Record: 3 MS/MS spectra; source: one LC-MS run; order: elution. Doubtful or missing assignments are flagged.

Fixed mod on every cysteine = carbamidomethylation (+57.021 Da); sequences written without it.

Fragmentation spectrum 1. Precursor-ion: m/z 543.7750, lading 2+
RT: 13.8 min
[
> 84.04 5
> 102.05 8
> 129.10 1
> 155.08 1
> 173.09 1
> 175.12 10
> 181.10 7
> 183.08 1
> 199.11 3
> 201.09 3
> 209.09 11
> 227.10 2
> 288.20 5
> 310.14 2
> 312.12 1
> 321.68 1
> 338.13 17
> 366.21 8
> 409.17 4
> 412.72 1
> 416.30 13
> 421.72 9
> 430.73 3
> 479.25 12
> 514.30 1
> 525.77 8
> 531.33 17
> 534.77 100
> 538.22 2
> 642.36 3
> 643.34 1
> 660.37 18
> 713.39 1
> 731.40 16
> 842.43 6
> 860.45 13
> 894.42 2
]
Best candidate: Q(deam)PEAEDKIR (0.99)
Modified residues: deamidation on Q1 | Calculated monoisotopic mass: 1085.5353 Da | Cleavages seen: 8 of 8 | Precursor neutral mass: 1085.535 Da
Ions assigned:
[
> 84.04 5 "imm E-18"
> 102.05 8 "a1"
> 129.10 1 "unassigned"
> 155.08 1 "unassigned"
> 173.09 1 "internal-EA-28"
> 175.12 10 "y1"
> 181.10 7 "unassigned"
> 183.08 1 "internal-EA-18"
> 199.11 3 "a2"
> 201.09 3 "internal-EA"
> 209.09 11 "b2-18"
> 227.10 2 "b2"
> 288.20 5 "y2"
> 310.14 2 "unassigned"
> 312.12 1 "unassigned"
> 321.68 1 "y5-18^2+"
> 338.13 17 "b3-18"
> 366.21 8 "y6^2+"
> 409.17 4 "b4-18"
> 412.72 1 "unassigned"
> 416.30 13 "y3"
> 421.72 9 "y7-18^2+"
> 430.73 3 "y7^2+"
> 479.25 12 "y8^2+"
> 514.30 1 "y4-17"
> 525.77 8 "unassigned"
> 531.33 17 "y4"
> 534.77 100 "precursor-18^2+"
> 538.22 2 "b5-18"
> 642.36 3 "y5-18"
> 643.34 1 "y5-17"
> 660.37 18 "y5"
> 713.39 1 "y6-18"
> 731.40 16 "y6"
> 842.43 6 "y7-18"
> 860.45 13 "y7"
> 894.42 2 "b8-18"
]

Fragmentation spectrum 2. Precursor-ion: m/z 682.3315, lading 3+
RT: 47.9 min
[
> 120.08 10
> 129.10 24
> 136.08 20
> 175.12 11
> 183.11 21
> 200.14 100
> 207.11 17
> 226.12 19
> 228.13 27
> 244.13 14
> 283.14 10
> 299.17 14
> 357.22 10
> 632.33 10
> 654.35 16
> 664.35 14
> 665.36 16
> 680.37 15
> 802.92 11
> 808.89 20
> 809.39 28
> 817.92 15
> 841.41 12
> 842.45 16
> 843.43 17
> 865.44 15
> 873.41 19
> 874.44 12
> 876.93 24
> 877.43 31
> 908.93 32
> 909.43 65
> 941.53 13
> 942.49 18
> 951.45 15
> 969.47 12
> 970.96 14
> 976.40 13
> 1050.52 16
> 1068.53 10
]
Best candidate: NLAETQACYKETEVM(ox)LK with an M+1 precursor (0.70)
Precursor neutral mass: 2043.973 Da (M+1 peak)
Ions assigned:
[
> 120.08 10 "unassigned"
> 129.10 24 "y1-18"
> 136.08 20 "imm Y"
> 175.12 11 "unassigned"
> 183.11 21 "unassigned"
> 200.14 100 "a2"
> 207.11 17 "unassigned"
> 226.12 19 "unassigned"
> 228.13 27 "b2"
> 244.13 14 "unassigned"
> 283.14 10 "unassigned"
> 299.17 14 "b3"
> 357.22 10 "unassigned"
> 632.33 10 "unassigned"
> 654.35 16 "unassigned"
> 664.35 14 "unassigned"
> 665.36 16 "unassigned"
> 680.37 15 "unassigned"
> 802.92 11 "unassigned"
> 808.89 20 "y13^2+"
> 809.39 28 "y13^2+ isotope"
> 817.92 15 "unassigned"
> 841.41 12 "y14-64^2+"
> 842.45 16 "unassigned"
> 843.43 17 "unassigned"
> 865.44 15 "y7"
> 873.41 19 "y14^2+"
> 874.44 12 "unassigned"
> 876.93 24 "y15-64^2+"
> 877.43 31 "y15-64^2+ isotope"
> 908.93 32 "y15^2+"
> 909.43 65 "y15^2+ isotope"
> 941.53 13 "unassigned"
> 942.49 18 "unassigned"
> 951.45 15 "unassigned"
> 969.47 12 "unassigned"
> 970.96 14 "unassigned"
> 976.40 13 "unassigned"
> 1050.52 16 "unassigned"
> 1068.53 10 "unassigned"
]

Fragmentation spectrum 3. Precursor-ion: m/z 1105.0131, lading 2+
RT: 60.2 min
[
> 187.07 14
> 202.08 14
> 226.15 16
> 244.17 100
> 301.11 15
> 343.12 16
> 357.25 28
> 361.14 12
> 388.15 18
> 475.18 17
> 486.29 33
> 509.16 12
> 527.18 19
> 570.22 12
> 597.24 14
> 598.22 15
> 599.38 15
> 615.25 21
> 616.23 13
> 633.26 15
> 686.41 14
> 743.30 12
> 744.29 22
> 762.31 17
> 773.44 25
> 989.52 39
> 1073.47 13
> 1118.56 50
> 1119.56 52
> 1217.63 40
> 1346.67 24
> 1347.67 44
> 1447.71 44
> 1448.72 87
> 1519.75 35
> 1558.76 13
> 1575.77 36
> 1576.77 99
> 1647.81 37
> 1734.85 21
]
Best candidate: SSGENSAGATEVESESSIELPK with an M+1 precursor (0.99)
Modified residues: none | Calculated monoisotopic mass: 2207.0077 Da | Cleavages seen: 14 of 21 | Precursor neutral mass: 2208.012 Da (M+1 peak)
Ions assigned:
[
> 187.07 14 "internal-GE"
> 202.08 14 "internal-NS"
> 226.15 16 "y2-18"
> 244.17 100 "y2"
> 301.11 15 "internal-GEN"
> 343.12 16 "b4-18"
> 357.25 28 "y3"
> 361.14 12 "b4"
> 388.15 18 "internal-SGEN"
> 475.18 17 "b5"
> 486.29 33 "y4"
> 509.16 12 "unassigned"
> 527.18 19 "unassigned"
> 570.22 12 "unassigned"
> 597.24 14 "unassigned"
> 598.22 15 "unassigned"
> 599.38 15 "y5"
> 615.25 21 "unassigned"
> 616.23 13 "unassigned"
> 633.26 15 "unassigned"
> 686.41 14 "y6"
> 743.30 12 "b9-18"
> 744.29 22 "b9-18 isotope"
> 762.31 17 "unassigned"
> 773.44 25 "y7"
> 989.52 39 "y9"
> 1073.47 13 "unassigned"
> 1118.56 50 "y10"
> 1119.56 52 "y10 isotope"
> 1217.63 40 "y11"
> 1346.67 24 "y12"
> 1347.67 44 "y12 isotope"
> 1447.71 44 "y13"
> 1448.72 87 "y13 isotope"
> 1519.75 35 "unassigned"
> 1558.76 13 "y15-17"
> 1575.77 36 "y15"
> 1576.77 99 "y15 isotope"
> 1647.81 37 "unassigned"
> 1734.85 21 "unassigned"
]

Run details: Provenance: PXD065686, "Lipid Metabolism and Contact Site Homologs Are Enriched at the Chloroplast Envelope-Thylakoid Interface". The specimen is from Lathyrus oleraceus. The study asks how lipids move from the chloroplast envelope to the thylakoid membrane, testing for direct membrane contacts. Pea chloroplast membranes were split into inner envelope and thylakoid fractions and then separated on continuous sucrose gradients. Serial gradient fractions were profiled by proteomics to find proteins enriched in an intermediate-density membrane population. The sample: material: chloroplast membrane fraction; extract: sucrose gradient membrane fraction, in-gel tryptic digest. Digestion protease: trypsin. Acquisition was done on Orbitrap Eclipse.